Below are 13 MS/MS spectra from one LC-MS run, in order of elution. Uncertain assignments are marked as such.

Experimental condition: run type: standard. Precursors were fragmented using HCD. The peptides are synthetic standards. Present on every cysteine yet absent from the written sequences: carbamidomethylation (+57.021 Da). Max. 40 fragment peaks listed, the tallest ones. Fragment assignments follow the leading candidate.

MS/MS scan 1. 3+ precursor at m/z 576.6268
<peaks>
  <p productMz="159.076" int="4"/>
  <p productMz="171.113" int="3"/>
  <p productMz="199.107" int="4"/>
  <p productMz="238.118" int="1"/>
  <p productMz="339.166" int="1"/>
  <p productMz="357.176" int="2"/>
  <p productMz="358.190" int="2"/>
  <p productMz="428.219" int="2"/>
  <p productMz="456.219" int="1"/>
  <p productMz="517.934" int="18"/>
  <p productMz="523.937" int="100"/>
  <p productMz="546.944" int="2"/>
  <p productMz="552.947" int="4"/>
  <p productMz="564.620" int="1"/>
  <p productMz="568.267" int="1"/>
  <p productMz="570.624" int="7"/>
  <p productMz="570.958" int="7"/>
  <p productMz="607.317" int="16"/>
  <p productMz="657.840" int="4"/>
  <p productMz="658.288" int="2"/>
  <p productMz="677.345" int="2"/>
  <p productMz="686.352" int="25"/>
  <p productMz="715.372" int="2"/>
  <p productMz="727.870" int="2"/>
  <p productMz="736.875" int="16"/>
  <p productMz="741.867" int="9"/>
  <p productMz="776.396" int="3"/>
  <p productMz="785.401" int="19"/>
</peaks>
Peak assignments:
y7 715.372
y7^2 358.190
y12^2 607.317
y13^2 657.840
y14^2 686.352
y15^2 736.875
y16^2 785.401
y16^3 523.937
y17^3 552.947
b2 159.076
b4 357.176
b9^2 428.219
y14-H2O^2 677.345
y15-H2O^2 727.870
y16-H2O^2 776.396
b3-H2O 238.118
b4-H2O 339.166
precursor-H2O^3 570.624
PT-CO internal 171.113
PT internal 199.107
precursor-H2O^3 isotope 570.958
Candidates:
1. ASPTGTPSRASPTGTPSR [90%]
Mass error: -0.7 ppm
Order taken from the database: P7-R9, A10-S11, P12-R18

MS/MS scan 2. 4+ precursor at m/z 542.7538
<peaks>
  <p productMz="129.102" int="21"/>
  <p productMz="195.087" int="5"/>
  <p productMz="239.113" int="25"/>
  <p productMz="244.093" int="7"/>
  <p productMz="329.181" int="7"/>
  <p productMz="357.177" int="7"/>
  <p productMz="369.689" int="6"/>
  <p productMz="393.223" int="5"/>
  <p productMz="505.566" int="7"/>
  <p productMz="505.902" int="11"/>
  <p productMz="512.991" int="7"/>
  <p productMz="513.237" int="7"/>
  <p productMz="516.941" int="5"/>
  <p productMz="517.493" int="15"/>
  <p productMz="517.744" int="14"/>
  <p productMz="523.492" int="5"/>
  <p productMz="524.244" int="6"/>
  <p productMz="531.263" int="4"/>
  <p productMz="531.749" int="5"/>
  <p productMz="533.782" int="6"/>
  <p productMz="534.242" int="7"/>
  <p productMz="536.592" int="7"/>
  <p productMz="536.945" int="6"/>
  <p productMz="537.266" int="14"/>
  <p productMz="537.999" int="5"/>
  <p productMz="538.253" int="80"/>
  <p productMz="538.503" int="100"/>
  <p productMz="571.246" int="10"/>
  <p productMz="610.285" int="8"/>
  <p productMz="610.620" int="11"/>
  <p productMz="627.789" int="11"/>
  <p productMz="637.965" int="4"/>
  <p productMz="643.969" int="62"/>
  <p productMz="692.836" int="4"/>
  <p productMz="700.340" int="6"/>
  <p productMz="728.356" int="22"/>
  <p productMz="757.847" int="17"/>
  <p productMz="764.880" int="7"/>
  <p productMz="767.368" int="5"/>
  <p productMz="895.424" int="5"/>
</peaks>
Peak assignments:
y3 393.223
y6^2 369.689
y9^2 571.246
y10^2 627.789
y12^2 757.847
y12^3 505.566
y15^3 610.285
y16^3 643.969
y17^4 517.493
b2 239.113
precursor-H2O^4 538.253
precursor-NH3^4 538.503
NE internal 244.093
y12^3 isotope 505.902
y17^4 isotope 517.744
y15^3 isotope 610.620
Candidates:
1. THTGEKPYICNECGKAFR [90%]
Mass error: -3.6 ppm
Order taken from the database: G4-K6, P7-Y8, C10-E12, C13-K15, A16-R18

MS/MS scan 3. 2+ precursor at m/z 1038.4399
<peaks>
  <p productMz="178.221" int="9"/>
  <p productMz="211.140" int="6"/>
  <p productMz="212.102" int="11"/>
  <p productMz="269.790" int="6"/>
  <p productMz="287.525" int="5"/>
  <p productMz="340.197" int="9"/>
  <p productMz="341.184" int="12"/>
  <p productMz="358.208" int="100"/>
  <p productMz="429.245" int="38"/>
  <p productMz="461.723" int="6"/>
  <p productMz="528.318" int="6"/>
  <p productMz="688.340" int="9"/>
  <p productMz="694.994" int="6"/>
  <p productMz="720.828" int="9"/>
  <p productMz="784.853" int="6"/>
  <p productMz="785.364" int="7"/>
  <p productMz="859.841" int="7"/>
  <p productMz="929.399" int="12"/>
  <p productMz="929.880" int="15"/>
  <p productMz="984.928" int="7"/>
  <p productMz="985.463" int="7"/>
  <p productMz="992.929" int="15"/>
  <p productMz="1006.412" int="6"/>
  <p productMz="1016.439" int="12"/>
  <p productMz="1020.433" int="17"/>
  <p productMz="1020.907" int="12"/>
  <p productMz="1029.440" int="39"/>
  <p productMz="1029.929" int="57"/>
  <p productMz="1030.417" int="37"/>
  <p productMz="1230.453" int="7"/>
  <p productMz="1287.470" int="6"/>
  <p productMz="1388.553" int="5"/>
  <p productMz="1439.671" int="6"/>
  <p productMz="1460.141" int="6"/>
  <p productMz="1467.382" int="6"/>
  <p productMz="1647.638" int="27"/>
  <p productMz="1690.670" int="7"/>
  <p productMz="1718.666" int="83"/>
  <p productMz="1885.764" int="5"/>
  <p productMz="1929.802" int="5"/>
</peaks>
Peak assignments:
y3 358.208
y4 429.245
y5 528.318
y6 688.340
y13 1439.671
y14^2 784.853
y16^2 929.399
b10 1230.453
b11 1287.470
b12 1388.553
b14 1647.638
b15 1718.666
b15^2 859.841
b17 1929.802
y3-H2O 340.197
y3-NH3 341.184
a15 1690.670
precursor-H2O^2 1029.440
precursor-NH3^2 1029.929
PN internal 212.102
Candidates:
1. AFCEEGCRYGGTCVAPNK [99%]
Mass error: -0.3 ppm
Order taken from the database: A1-F2, C3-E4, G6-G10, P16-N17

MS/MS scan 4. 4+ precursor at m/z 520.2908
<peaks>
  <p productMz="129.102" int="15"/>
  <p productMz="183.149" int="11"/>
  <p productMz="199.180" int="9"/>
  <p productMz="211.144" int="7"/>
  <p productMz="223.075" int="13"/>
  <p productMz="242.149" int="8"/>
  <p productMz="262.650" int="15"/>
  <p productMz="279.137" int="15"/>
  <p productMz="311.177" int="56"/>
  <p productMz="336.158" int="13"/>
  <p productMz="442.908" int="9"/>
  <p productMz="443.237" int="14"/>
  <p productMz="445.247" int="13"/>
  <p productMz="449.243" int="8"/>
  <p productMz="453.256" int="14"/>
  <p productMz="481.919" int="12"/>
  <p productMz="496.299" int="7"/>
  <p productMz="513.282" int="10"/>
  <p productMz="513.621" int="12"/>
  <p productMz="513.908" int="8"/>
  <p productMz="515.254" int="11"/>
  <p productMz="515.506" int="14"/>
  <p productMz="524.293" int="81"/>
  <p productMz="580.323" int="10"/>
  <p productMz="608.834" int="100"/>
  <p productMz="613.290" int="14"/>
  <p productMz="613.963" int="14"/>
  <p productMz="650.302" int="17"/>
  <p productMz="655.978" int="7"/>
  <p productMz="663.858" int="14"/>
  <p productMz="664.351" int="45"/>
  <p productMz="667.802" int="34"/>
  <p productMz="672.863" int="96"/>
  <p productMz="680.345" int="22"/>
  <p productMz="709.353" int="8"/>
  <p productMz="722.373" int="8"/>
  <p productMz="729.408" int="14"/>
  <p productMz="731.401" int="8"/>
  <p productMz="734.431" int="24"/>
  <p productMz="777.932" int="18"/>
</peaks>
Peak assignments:
y9^2 580.323
y10^2 608.834
y11^2 672.863
y12^2 729.408
y13^2 777.932
b4 453.256
b5 524.293
b5^2 262.650
b6^2 311.177
b7 734.431
y11-NH3^2 664.351
a5 496.299
PI-CO internal 183.149
PI internal 211.144
IQ internal 242.149
Candidates:
1. RPAQAPIQGCLNFPKKPR [90%]
Mass error: -1.3 ppm
Order taken from the database: R1-Q4, C10-R18

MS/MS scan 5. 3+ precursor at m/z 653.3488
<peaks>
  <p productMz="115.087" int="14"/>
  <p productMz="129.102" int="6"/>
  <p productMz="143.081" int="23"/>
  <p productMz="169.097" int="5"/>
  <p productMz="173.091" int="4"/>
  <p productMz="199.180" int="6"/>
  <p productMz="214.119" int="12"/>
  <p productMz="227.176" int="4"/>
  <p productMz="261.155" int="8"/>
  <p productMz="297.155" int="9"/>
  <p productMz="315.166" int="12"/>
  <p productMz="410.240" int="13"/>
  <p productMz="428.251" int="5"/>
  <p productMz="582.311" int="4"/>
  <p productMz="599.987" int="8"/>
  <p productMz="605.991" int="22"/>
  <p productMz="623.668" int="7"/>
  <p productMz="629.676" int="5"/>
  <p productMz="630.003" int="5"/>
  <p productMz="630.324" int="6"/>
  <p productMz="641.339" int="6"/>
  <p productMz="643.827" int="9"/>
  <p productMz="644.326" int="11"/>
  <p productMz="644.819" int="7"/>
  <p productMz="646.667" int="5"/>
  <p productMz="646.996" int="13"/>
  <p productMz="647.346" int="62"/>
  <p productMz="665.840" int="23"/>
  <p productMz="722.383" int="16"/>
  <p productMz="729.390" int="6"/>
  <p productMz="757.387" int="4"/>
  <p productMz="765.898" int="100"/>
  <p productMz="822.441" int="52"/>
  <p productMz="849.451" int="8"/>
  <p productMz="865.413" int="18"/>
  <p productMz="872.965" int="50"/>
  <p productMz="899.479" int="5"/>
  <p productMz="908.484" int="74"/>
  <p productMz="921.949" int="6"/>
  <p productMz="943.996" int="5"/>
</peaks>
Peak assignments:
y2 261.155
y6 729.390
y10^2 630.324
y11^2 665.840
y12^2 722.383
y13^2 765.898
y14^2 822.441
y15^2 872.965
y15^3 582.311
y16^2 908.484
y16^3 605.991
y17^2 943.996
b2 143.081
b3 214.119
b4 315.166
b5 428.251
b16^2 849.451
y1-H2O 129.102
y13-NH3^2 757.387
y16-H2O^2 899.479
b4-H2O 297.155
b5-H2O 410.240
a2 115.087
precursor-H2O^3 647.346
AT internal 173.091
Candidates:
1. AAATISIAEWSKPQKDNK [99%]
Mass error: -1.2 ppm
Order taken from the database: E9-K12, P13-D16, N17-K18

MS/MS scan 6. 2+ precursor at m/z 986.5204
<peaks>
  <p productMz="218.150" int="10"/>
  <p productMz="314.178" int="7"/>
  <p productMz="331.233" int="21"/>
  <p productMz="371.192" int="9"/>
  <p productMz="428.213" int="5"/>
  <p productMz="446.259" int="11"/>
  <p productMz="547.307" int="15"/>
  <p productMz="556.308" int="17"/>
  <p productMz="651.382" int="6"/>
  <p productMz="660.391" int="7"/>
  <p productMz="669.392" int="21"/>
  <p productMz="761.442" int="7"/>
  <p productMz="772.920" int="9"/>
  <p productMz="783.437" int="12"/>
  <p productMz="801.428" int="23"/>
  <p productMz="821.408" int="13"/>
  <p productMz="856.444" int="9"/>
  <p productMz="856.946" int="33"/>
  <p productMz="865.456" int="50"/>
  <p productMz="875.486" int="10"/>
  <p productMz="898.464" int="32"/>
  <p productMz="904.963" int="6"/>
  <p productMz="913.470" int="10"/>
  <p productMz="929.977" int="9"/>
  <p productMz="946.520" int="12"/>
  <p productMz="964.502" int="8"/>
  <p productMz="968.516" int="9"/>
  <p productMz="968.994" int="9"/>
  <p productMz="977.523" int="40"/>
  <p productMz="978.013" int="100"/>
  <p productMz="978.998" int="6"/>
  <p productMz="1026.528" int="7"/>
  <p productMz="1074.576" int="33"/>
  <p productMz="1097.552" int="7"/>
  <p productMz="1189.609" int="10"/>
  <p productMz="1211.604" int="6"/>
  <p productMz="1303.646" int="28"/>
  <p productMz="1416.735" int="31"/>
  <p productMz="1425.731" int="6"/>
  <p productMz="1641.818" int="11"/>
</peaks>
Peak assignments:
y2 218.150
y3 331.233
y4 446.259
y5 547.307
y6 660.391
y7 761.442
y8 875.486
y9 946.520
y10 1074.576
y11 1189.609
y12 1303.646
y13 1416.735
y14^2 772.920
y15^2 801.428
y16^2 865.456
y17^2 929.977
b3 371.192
b4 428.213
b5 556.308
b6 669.392
b7 783.437
b8 898.464
b9 1026.528
b10 1097.552
b11 1211.604
b13 1425.731
b15 1641.818
b15^2 821.408
b17^2 913.470
y16-H2O^2 856.444
y16-NH3^2 856.946
b6-H2O 651.382
b17-NH3^2 904.963
precursor-H2O^2 977.523
precursor-NH3^2 978.013
Candidates:
1. IEQGKLNDQANTLTDLAK [99%]
Mass error: -0.5 ppm
Order taken from the database: none

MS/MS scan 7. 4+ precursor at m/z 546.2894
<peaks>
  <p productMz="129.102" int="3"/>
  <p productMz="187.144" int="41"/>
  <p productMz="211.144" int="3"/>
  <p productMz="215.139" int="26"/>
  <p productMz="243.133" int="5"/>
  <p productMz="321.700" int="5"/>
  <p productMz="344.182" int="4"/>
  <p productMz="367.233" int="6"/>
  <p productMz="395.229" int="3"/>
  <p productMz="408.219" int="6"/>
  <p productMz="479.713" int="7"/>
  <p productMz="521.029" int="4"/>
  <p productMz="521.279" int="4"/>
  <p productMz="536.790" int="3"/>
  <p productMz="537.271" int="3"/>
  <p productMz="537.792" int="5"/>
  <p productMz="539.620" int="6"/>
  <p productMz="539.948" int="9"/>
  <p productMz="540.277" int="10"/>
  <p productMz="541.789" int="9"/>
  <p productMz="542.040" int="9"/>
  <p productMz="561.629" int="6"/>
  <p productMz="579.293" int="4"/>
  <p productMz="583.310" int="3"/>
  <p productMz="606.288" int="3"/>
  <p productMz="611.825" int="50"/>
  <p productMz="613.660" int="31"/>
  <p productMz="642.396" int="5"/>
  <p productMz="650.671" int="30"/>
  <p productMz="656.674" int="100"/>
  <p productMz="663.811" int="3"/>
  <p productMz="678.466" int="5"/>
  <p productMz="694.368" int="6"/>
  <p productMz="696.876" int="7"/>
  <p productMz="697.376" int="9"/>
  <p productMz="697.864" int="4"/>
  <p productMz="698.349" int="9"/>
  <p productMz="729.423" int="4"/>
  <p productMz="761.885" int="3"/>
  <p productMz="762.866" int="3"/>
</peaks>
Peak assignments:
y5 642.396
y5^2 321.700
y6 729.423
y13^3 561.629
y15^3 613.660
y16^3 656.674
y17^3 694.368
y17^4 521.029
b2 215.139
b3 344.182
y1-H2O 129.102
a2 187.144
precursor-H2O^4 541.789
PL internal 211.144
LE internal 243.133
y17^4 isotope 521.279
precursor-H2O^4 isotope 542.040
Candidates:
1. TLEGVFQHHQYLSPLERK [90%]
Mass error: -2.1 ppm
Order taken from the database: G4-V5, F6-L12, P14-K18

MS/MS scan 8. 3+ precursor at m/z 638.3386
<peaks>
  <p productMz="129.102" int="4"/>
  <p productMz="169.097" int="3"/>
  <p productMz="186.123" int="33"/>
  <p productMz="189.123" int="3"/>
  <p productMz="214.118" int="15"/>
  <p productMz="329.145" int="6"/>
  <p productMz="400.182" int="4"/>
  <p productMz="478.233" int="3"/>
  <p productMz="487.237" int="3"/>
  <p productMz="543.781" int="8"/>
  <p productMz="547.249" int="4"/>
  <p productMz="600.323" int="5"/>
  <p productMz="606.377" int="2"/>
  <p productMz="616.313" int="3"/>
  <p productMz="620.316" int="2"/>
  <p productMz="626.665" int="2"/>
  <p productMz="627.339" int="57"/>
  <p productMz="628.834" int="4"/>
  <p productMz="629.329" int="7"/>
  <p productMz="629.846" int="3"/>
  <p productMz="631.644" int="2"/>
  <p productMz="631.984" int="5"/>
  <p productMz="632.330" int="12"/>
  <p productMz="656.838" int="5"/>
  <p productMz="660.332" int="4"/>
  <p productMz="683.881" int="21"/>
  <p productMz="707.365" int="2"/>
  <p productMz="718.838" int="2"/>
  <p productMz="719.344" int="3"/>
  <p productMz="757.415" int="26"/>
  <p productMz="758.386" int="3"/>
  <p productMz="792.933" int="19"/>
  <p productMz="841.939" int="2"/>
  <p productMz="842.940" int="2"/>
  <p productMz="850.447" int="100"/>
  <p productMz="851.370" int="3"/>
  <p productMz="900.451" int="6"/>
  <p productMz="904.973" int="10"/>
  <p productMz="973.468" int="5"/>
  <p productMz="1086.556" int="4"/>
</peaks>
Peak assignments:
y12^2 627.339
y13^2 683.881
y14^2 757.415
y15^2 792.933
y16^2 850.447
b2 214.118
b3 329.145
b4 400.182
b5 547.249
b6 660.332
y5-NH3 600.323
y16-NH3^2 841.939
a2 186.123
precursor-H2O^3 632.330
Candidates:
1. NVDAFLPSQGPGLQARSR [90%]
Mass error: +1.3 ppm
Order taken from the database: N1-V2, P7-R18

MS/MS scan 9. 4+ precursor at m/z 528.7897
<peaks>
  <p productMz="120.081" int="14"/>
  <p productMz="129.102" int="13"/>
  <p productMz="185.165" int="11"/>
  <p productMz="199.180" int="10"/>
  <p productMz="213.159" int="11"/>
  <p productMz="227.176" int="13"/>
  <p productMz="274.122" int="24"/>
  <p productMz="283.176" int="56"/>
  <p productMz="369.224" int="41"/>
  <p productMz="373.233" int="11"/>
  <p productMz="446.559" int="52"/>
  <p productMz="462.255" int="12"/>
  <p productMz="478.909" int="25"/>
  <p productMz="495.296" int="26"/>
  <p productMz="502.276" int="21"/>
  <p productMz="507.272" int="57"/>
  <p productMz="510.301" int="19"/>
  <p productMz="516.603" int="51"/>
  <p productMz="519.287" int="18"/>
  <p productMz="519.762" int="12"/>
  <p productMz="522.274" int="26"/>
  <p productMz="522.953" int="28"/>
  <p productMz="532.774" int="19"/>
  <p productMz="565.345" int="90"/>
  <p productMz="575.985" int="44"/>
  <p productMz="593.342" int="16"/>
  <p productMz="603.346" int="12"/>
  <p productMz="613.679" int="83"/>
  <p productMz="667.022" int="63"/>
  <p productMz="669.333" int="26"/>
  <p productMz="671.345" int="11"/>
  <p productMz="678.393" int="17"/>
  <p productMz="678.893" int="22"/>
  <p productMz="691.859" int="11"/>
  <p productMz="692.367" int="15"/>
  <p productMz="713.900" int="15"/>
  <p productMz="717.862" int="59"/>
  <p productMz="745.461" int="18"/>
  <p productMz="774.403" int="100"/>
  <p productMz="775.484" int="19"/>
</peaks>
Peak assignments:
y3 369.224
y5 565.345
y5^2 283.176
y7 775.484
y15^3 575.985
y16^3 613.679
y17^3 667.022
b2 274.122
b11^2 669.333
b11^3 446.559
b12^2 717.862
b12^3 478.909
b13^2 774.403
b13^3 516.603
Candidates:
1. LCLPRPEAREDPIPVPPR [90%]
Mass error: -0.6 ppm
Order taken from the database: P4-D11, P14-V15, P16-R18

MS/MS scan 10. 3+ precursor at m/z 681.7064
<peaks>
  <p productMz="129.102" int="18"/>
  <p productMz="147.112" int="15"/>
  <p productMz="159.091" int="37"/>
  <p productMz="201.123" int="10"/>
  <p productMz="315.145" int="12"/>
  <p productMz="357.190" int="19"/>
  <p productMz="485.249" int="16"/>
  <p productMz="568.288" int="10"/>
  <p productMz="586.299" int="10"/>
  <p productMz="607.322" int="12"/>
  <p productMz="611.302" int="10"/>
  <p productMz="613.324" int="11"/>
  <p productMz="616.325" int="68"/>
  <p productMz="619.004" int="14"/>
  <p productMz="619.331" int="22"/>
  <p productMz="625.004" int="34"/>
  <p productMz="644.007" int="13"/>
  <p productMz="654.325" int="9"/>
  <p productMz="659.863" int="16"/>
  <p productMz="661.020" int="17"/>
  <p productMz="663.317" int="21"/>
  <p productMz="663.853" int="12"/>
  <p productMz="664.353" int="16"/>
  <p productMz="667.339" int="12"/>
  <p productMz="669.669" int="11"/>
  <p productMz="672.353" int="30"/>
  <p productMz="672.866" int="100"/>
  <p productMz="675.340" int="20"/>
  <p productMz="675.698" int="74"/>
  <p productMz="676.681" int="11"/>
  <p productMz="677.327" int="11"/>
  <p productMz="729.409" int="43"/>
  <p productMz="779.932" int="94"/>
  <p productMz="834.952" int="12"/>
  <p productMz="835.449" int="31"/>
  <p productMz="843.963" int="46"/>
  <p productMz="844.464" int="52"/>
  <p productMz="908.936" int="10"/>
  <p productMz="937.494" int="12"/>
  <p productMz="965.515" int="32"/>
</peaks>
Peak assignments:
y1 147.112
y11^2 616.325
y12^2 672.866
y13^2 729.409
y14^2 779.932
y15^2 843.963
y16^3 625.004
y17^2 965.515
y17^3 644.007
b3 357.190
b4 485.249
b5 586.299
y1-H2O 129.102
y11-H2O^2 607.322
y12-NH3^2 664.353
y15-H2O^2 834.952
y15-NH3^2 835.449
b5-H2O 568.288
precursor-H2O^3 675.698
SL internal 201.123
WQ internal 315.145
Imm-W 159.091
y15^2 isotope 844.464
Candidates:
1. LGWQTILPQHSLKYGSSK [90%]
Mass error: +1.2 ppm
Order taken from the database: P8-S17

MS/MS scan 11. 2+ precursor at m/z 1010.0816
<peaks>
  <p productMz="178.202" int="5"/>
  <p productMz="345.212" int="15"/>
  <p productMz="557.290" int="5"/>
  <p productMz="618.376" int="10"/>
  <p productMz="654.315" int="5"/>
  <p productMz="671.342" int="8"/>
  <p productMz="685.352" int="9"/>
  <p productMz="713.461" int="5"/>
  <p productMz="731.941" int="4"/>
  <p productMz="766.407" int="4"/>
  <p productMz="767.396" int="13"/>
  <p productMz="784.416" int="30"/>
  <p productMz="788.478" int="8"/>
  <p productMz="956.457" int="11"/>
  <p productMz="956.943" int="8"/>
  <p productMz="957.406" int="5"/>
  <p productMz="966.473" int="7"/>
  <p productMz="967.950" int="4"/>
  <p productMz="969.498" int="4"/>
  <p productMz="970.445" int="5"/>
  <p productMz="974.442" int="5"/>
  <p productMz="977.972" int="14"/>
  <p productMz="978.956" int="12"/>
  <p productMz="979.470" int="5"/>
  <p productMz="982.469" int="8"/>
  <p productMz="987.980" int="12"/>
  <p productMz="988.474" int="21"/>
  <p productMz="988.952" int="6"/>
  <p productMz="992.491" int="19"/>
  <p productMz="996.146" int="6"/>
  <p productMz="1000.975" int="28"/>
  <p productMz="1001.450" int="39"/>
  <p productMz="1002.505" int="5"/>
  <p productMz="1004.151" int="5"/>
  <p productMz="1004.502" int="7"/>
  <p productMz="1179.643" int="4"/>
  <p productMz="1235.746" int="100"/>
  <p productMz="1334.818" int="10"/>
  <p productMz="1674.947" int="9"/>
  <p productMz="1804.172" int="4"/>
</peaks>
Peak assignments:
y3 345.212
y6 713.461
y11 1235.746
y11^2 618.376
y12 1334.818
y13^2 731.941
y14^2 788.478
b5 557.290
b6 685.352
b7 784.416
b15 1674.947
b7-H2O 766.407
b7-NH3 767.396
Candidates:
1. INSELQVPPTQVLRVPTK [90%]
Mass error: -1.9 ppm
Order taken from the database: I1-E4, P8-V12, L13-V15, P16-K18

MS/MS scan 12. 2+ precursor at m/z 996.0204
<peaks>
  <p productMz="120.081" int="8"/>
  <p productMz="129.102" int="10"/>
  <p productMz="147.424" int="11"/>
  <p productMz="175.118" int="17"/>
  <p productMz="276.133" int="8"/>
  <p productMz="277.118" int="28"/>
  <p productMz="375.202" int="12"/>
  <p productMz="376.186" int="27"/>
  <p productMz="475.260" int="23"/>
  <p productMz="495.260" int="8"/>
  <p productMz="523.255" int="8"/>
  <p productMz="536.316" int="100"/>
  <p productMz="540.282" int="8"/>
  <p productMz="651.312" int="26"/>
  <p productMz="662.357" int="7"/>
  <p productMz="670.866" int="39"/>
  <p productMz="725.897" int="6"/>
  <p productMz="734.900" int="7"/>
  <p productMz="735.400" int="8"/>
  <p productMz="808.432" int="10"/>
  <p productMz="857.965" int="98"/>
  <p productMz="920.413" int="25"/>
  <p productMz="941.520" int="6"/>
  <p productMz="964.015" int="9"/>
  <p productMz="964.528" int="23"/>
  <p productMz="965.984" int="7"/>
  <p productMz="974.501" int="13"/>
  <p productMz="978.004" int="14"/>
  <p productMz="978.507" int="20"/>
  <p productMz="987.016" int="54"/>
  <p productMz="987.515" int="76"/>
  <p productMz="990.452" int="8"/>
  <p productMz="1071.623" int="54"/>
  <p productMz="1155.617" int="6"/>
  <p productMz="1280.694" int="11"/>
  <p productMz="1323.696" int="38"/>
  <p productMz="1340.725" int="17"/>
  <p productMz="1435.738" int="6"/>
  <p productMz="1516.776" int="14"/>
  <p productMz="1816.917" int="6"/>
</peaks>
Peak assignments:
y1 175.118
y5 475.260
y10 1071.623
y10^2 536.316
y13 1340.725
y13^2 670.866
y14^2 734.900
y15^2 808.432
y16^2 857.965
b2 277.118
b3 376.186
b4 523.255
b5 651.312
b8 920.413
b13 1516.776
b17 1816.917
y9-NH3 941.520
y13-NH3 1323.696
y13-NH3^2 662.357
y14-H2O^2 725.897
a4 495.260
precursor-H2O^2 987.016
FQ internal 276.133
VFQ internal 375.202
Imm-F 120.081
y14^2 isotope 735.400
precursor-H2O^2 isotope 987.515
Candidates:
1. FEVFQPGDLVVREGSVGR [90%]
Mass error: -0.5 ppm
Order taken from the database: F1-E2, P6-D8, L9-E13, G14-G17

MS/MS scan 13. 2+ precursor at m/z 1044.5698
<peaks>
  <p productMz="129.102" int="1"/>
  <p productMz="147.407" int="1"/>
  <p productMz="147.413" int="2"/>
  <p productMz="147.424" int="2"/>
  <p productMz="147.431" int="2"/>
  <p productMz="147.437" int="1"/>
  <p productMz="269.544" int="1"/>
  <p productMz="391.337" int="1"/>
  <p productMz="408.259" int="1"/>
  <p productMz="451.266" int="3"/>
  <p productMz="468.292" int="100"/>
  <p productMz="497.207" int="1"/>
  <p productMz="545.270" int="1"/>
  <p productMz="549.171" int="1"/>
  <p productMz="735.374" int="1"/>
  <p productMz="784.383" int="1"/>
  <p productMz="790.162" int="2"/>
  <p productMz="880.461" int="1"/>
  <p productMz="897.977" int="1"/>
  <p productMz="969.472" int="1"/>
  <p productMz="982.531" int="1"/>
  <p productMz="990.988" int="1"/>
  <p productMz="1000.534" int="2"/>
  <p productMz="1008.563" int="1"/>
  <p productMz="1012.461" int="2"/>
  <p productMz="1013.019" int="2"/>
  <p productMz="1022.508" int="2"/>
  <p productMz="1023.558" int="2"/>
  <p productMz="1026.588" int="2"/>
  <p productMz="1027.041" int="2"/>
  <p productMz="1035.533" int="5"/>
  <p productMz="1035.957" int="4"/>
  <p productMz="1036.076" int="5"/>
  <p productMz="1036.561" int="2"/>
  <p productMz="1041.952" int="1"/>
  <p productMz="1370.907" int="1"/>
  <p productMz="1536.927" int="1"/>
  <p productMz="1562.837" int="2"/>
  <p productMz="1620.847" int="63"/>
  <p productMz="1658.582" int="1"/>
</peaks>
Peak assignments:
y4 468.292
y13 1562.837
b8 880.461
b14 1620.847
y4-NH3 451.266
precursor-NH3^2 1036.076
Candidates:
1. LQARGPQEILVNWDPPVR [60%]